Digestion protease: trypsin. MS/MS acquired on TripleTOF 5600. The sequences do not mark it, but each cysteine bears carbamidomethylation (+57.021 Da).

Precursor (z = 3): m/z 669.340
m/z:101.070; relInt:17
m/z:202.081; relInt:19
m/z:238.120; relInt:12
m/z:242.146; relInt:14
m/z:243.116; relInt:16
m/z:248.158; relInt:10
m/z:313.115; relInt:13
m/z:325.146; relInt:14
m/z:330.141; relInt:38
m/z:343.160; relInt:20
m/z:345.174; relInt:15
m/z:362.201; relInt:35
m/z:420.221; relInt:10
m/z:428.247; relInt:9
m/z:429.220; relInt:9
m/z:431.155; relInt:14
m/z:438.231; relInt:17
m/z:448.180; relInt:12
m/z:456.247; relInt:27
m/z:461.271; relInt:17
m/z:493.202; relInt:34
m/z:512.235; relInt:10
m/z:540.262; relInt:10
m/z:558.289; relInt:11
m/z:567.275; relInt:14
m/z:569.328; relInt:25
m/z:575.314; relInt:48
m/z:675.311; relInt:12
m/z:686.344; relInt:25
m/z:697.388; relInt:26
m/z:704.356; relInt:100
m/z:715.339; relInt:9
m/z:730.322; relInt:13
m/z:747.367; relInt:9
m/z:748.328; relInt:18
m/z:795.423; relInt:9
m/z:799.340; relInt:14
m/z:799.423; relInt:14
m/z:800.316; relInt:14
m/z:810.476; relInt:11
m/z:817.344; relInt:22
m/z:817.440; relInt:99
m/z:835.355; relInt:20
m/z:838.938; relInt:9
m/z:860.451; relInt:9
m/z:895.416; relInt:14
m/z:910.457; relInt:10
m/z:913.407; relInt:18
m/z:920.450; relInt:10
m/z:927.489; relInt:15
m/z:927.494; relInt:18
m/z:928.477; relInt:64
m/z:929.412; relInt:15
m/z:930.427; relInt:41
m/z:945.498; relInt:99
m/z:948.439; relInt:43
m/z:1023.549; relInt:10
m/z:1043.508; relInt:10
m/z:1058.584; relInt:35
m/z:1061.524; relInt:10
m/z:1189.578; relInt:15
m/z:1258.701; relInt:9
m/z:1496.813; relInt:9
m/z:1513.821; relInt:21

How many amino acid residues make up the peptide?
18 residues long.

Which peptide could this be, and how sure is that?
  SNQYPSASLIQIENVNTK (prob. 99%)

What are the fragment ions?
101.070 is immonium Q, 202.081 is b2, 248.158 is y2, 313.115 is b3-NH3, 330.141 is b3, 343.160 is int. ENV, 345.174 is y3-NH3, 362.201 is y3, 456.247 is int. IENV, 461.271 is y4, 493.202 is b4, 558.289 is y5-NH3, 569.328 is int. PSASLI, 575.314 is y5, 686.344 is y6-H2O, 704.356 is y6, 730.322 is b7-H2O, 748.328 is b7, 799.423 is y7-H2O, 817.344 is b8-H2O, 817.440 is y7, 835.355 is b8, 838.938 is y15++, 920.450 is a9, 927.489 is y8-H2O, 928.477 is y8-NH3, 930.427 is b9-H2O, 945.498 is y8, 948.439 is b9, 1043.508 is b10-H2O, 1058.584 is y9, 1061.524 is b10, 1189.578 is b11, 1258.701 is y11, 1513.821 is y14